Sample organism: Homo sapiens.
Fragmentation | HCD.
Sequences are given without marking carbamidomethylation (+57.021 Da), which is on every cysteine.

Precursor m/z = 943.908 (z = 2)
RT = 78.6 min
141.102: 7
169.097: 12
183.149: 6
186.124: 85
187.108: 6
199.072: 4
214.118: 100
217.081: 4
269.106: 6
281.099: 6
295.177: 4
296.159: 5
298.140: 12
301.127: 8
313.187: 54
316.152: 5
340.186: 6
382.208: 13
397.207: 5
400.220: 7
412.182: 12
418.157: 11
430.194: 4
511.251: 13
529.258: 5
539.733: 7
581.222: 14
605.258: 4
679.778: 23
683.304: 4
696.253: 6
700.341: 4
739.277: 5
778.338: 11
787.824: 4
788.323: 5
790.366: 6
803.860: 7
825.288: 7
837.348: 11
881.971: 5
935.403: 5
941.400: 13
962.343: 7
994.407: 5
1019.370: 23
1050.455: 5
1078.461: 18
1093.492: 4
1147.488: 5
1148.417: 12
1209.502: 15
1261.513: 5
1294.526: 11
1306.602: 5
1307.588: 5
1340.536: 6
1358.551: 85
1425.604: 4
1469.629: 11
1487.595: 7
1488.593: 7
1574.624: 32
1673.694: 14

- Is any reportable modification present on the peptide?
  None.

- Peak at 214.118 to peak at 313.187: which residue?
  Measured gap 99.069 versus residue mass 99.068: a match to valine (V).

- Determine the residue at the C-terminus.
  That is methionine (M).

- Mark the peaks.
  214.12	b2
1358.55	y11
186.12	a2
313.19	b3
1574.62	y13
679.78	y11^2
1019.37	y8
1673.69	y14
581.22	y4
511.25	b5-H2O
382.21	b4-H2O
298.14	int(VSE-H2O)
169.10	int(VS-H2O)
1148.42	y9
837.35	y14^2
418.16	y3
301.13	int(YH)
803.86	b14^2
400.22	b4
1488.59	y12 13C
962.34	y7
825.29	y6
1487.60	y12
340.19	int(EPI)
269.11	int(HM)
187.11	int(VS)
281.10	y2
1340.54	y11-H2O
696.25	y5
1306.60	b12
935.40	prec-NH3^2
788.32	y13^2 13C
1261.51	y10
296.16	b3-NH3
397.21	int(PIEG)
529.26	b5
316.15	int(VSE)
295.18	b3-H2O
787.82	y13^2
199.07	int(SE-H2O)
217.08	int(SE)

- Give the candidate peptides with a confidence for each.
  NVVSEPIEGHEDYHMM, 0.99

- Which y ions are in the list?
  y2, y3, y4, y5, y6, y7, y8, y9, y10, y11, y12, y13 and y14.

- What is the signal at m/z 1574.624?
  The peak at m/z 1574.624 is the ion y13, which here means the last 13 residues (SEPIEGHEDYHMM), charge 1+.

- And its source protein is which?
  Ubiquitin domain-containing protein UBFD1 (UBFD1, O14562), residues 258 to 273.

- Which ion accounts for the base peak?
  Peak at m/z 214.118, assigned b2: the first 2 residues (NV), charge 1+.